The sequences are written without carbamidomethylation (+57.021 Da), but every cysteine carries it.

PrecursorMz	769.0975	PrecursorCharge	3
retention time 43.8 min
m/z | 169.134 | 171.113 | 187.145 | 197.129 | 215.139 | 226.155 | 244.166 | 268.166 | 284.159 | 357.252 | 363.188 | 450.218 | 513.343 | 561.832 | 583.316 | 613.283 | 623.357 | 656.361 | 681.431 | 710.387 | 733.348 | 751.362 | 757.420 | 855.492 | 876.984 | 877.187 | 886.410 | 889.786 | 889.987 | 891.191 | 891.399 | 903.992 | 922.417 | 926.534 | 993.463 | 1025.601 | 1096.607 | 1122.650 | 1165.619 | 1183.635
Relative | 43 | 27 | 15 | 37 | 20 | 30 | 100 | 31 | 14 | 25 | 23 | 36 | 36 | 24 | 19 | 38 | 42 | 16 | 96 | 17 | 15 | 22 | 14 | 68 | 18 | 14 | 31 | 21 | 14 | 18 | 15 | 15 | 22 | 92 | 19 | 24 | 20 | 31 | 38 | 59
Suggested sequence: ITSTASPKPAAASPVASSPAPVAVK
Match confidence: strong
Modifications: none | Calculated mass: 2304.2689 Da | Precursor mass error: +0.8 ppm | Explained intensity: 54% | Bond coverage: 8 of 24 | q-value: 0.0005 | Source protein: Uncharacterized protein (Esi_0042_0127, D7G0T4) | Residues: 198-222 | Termini: one end was not made by the enzyme | Order not fixed by the main ion series: I1-T2, S3-A12, P19-A20, P21-K25
Peak labels: 171.11 = internal VA, 187.15 = a2, 197.13 = b2-H2O, 215.14 = b2, 226.16 = internal PK, 268.17 = internal PVA, 284.16 = b3-H2O, 513.34 = y5, 561.83 = y12^2+, 583.32 = b13-H2O^2+, 681.43 = y7, 855.49 = y9, 926.53 = y10, 1025.60 = y11, 1096.61 = b12, 1122.65 = y12, 1165.62 = b13-H2O, 1183.64 = b13

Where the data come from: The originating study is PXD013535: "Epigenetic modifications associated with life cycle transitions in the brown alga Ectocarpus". The sample analysed here came from Ectocarpus siliculosus. Digestion was done with trypsin. Instrument: Q Exactive HF-X (fragmentation by HCD).